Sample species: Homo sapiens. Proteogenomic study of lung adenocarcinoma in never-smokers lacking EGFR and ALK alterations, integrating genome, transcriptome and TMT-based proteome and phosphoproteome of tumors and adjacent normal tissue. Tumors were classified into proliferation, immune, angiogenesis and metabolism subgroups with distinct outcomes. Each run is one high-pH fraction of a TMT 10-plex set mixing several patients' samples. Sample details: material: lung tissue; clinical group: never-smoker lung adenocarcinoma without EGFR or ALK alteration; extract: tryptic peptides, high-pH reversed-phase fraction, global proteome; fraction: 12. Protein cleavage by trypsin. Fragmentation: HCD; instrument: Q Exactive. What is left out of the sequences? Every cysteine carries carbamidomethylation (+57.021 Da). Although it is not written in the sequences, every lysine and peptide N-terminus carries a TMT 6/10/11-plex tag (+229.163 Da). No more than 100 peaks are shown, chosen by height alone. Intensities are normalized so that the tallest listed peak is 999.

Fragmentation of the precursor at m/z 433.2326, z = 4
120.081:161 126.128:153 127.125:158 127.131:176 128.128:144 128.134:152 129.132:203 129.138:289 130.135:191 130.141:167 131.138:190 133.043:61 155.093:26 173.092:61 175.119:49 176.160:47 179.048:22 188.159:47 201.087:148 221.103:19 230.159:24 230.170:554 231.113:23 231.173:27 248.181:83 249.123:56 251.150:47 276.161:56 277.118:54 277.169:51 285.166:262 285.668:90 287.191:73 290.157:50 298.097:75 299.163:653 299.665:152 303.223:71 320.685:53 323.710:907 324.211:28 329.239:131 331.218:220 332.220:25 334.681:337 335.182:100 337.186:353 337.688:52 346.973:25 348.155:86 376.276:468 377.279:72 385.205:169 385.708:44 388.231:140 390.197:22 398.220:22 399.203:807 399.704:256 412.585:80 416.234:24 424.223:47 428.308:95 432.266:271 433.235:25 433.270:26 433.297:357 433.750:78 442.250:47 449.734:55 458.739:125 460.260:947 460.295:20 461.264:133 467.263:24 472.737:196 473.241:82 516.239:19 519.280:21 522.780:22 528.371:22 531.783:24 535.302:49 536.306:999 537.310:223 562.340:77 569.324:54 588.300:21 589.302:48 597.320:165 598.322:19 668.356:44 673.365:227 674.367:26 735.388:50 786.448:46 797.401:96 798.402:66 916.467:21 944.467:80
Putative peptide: TEHAEFLHCK 0.99
Modifications: only the fixed ones; Elemental formula: C71[13C]8H122N18[15N]2O21S; Theoretical neutral mass: 1728.9023 Da; Error: -0.6 ppm; Explained intensity: 73%; Bonds covered: 9 of 9; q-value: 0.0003; Neutral mass: 1728.901 Da; Stretches of unproven order: none
Peak annotations: 376.276 y1 | 536.306 y2 | 673.365 y3 | 337.186 y3^2 | 786.448 y4 | 467.263 y5^2 | 531.783 y6^2 | 424.223 y8^3 | 331.218 b1 | 460.260 b2 | 597.320 b3 | 299.163 b3^2 | 668.356 b4 | 334.681 b4^2 | 797.401 b5 | 399.203 b5^2 | 944.467 b6 | 472.737 b6^2 | 519.280 y2-NH3 | 522.780 y6-H2O^2 | 442.250 b2-H2O | 290.157 b3-H2O^2 | 390.197 b5-H2O^2 | 303.223 a1 | 569.324 a3 | 916.467 a6 | 433.235 prec^4 | 173.092 int AE-CO | 201.087 int AE | 249.123 int EF-CO | 251.150 int LH | 277.118 int EF | 298.097 int HC | 348.155 int AEF | 398.220 int FLH | 120.081 Imm-F | 133.043 Imm-C(cam) | 230.170 whole tag | 126.128 reporter ion | 127.125 reporter ion | 127.131 reporter ion | 128.128 reporter ion | 128.134 reporter ion | 129.132 reporter ion | 129.138 reporter ion | 130.135 reporter ion | 130.141 reporter ion | 131.138 reporter ion | 231.173 whole tag iso1 | 299.665 b3^2 iso1 | 332.220 b1 iso1 | 335.182 b4^2 iso1 | 337.688 y3^2 iso1 | 377.279 y1 iso1 | 399.704 b5^2 iso1 | 461.264 b2 iso1 | 473.241 b6^2 iso1 | 537.310 y2 iso1 | 598.322 b3 iso1 | 674.367 y3 iso1 | 798.402 b5 iso1